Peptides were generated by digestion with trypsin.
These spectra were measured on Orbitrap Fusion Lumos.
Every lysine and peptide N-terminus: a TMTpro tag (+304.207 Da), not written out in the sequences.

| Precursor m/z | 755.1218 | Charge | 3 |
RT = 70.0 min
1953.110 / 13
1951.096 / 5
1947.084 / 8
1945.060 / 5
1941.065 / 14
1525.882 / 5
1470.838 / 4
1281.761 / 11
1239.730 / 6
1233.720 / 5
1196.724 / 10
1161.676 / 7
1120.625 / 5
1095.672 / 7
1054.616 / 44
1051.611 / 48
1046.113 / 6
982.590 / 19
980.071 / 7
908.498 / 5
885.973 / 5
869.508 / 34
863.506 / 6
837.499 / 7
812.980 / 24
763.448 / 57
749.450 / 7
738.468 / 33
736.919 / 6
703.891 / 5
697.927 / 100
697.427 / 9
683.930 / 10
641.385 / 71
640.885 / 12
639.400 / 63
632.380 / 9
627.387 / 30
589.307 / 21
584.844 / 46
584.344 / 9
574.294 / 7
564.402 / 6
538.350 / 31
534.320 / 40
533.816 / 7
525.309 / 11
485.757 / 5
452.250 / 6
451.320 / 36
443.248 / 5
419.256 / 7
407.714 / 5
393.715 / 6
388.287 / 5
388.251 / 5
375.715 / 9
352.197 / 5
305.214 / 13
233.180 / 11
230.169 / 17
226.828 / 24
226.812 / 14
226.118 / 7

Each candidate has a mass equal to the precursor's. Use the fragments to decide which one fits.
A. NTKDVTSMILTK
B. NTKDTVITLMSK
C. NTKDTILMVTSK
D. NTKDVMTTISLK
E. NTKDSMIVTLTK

Answer: C (NTKDTILMVTSK). The b and y ion matches total 4 for A, 8 for B, 18 for C, 5 for D and 4 for E.

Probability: 99%
Identified fragments:
b7(2+): 697.927
b6(2+): 641.385
y3: 639.400
b8(2+): 763.448
b5(2+): 584.844
b4(2+): 534.320
y1: 451.320
y5: 869.508
y4: 738.468
y2: 538.350
b9(2+): 812.980
y6: 982.590
tag ion: 305.214
b6: 1281.761
b4-H2O(2+): 525.309
y8: 1196.724
b6-H2O(2+): 632.380
y7: 1095.672
precursor-NH3(3+): 749.450
b1: 419.256
b10(2+): 863.506
internal-DTIL: 443.248
b8: 1525.882